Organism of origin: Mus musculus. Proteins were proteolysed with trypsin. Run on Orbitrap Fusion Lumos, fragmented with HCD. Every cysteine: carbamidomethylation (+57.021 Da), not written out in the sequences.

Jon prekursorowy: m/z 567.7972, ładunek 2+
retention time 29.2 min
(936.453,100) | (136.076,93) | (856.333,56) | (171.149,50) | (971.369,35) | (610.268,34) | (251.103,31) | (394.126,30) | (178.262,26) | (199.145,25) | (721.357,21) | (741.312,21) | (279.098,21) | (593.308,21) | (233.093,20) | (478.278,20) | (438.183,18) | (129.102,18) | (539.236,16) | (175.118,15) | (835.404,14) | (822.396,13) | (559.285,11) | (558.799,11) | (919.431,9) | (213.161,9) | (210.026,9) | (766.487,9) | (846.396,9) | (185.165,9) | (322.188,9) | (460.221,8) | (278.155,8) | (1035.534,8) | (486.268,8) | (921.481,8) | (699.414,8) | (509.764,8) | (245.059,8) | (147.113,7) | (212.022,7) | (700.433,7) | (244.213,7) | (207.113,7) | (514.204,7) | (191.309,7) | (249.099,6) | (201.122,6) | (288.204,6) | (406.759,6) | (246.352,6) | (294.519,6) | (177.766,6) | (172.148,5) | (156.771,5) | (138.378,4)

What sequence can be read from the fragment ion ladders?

Since the precursor at m/z 567.7972 has charge 2+, its neutral mass is 1133.580 Da.

From the C-terminus, the y series, with water plus one proton (19.018) as its origin:
y1 175.118: +156.100 = R
y2 322.188: +147.070 = F
y? 478.278: +156.090 = perhaps R, or G + V (order unknown)
y? 593.308: +115.030 = D
y? 721.357: +128.049 = Q
y? 835.404: +114.047 = N
y? 936.453: +101.049 = T
y? 1035.534: +99.081 = V
MH+ - last y ion: 99.05 = V

Sequence with mass gaps: VVTNQD<gap 156.090>FR.

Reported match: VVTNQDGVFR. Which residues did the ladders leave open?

- GV: calculated 156.090, observed 156.090
The peptide's calculated mass is 1133.583 Da.

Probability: 99%
Explained peaks: 171.149 = a2 | 175.118 = y1 | 199.145 = b2 | 322.188 = y2 | 460.221 = y8-NH3(2+) | 478.278 = y4 | 558.799 = prec-H2O(2+) | 559.285 = prec-NH3(2+) | 593.308 = y5 | 721.357 = y6 | 835.404 = y7 | 919.431 = y8-NH3 | 936.453 = y8 | 1035.534 = y9
Probable second peptide in the scan: YDDMATCMK [z=2] - 147.113 = y1 | 278.155 = y2 | 279.098 = b2 | 394.126 = b3 | 438.183 = y3 | 539.236 = y4 | 610.268 = y5 | 741.312 = y6 | 856.333 = y7 | 971.369 = y8